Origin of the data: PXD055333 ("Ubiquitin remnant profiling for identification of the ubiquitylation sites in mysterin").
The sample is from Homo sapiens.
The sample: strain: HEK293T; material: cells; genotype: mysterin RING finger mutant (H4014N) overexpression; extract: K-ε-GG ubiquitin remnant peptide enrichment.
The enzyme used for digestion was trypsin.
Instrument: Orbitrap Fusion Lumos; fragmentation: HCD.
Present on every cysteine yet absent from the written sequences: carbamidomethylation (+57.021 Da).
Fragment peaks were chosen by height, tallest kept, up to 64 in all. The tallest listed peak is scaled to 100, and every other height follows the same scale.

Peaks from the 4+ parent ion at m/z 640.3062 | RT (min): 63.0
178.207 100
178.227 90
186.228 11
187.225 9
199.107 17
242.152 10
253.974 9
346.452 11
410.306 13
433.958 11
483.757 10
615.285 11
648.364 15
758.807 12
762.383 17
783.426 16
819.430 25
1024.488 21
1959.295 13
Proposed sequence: TPSPEPVDKDFYSEFGNK(gg)TTGK
Assignment confidence: possible, 55%
Other candidates: something unlisted (possible, 45%)
Observed mass: 2557.196 Da
Annotation: 648.364: y5; 819.430: y7; 483.757: y8^2; 199.107: b2